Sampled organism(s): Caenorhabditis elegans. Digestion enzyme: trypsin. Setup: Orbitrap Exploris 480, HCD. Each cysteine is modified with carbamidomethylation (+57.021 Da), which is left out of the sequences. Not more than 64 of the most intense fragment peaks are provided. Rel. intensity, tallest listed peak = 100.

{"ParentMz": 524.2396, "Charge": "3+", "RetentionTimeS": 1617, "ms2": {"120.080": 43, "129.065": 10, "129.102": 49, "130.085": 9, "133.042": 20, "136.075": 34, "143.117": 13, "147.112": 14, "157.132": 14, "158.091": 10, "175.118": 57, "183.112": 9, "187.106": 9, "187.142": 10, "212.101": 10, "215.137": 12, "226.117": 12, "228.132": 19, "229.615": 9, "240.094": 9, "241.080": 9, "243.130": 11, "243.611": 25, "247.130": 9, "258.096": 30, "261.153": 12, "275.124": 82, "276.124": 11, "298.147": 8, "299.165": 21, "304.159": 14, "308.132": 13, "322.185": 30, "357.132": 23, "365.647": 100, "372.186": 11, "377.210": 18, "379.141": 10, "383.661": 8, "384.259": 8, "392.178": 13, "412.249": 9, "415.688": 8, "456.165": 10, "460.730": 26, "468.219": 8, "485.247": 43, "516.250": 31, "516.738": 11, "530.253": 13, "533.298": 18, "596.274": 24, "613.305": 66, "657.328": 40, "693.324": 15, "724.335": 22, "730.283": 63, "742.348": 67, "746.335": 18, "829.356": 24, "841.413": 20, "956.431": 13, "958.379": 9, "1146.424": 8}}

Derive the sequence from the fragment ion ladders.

Precursor (3+) at m/z 524.2396: neutral mass 1569.697 Da.

y ions: C-terminus first, starting mass water plus a proton (19.018):
y1 175.118: +156.100 = R
y2 322.185: +147.067 = F
y3 485.247: +163.062 = Y
y4 613.305: +128.058 = Q
y5 742.348: +129.043 = E
y6 841.413: +99.065 = V
y7 956.431: +115.018 = D
Last y ion to MH+: 614.27 = an unresolved gap

b ladder from the N-terminus, baseline proton = 1.007:
b2 275.124: +274.117 = a gap consistent with H + H
b? 730.283: +455.159 = an unresolved gap
b? 829.356: +99.073 = V
b? 958.379: +129.023 = E

Across the two ladders, b 275.124 to the complement of y 956.431: 340.16 = an unresolved gap

These singly charged ions give only part of the sequence: {274.117}{340.16}DVEQYFR.

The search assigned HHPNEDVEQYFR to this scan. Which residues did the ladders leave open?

274.117: HH, 274.118 by calculation
340.16: PNE, 340.138 by calculation
Peptide mass: 1569.696 Da (calculated).

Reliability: 99%
Annotated peaks: y1 (175.118) | y2 (322.185) | y3 (485.247) | y3(2+) (243.130) | y4 (613.305) | y5 (742.348) | y6 (841.413) | y7 (956.431) | b2 (275.124) | b4(2+) (243.611) | b5(2+) (308.132) | b6 (730.283) | b6(2+) (365.647) | b7 (829.356) | b8 (958.379) | y1-NH3 (158.091) | y3-NH3 (468.219) | y4-NH3 (596.274) | y5-H2O (724.335) | b6-NH3(2+) (357.132) | a2 (247.130) | internal PN (212.101) | imm(F) (120.080) | imm(Y) (136.075)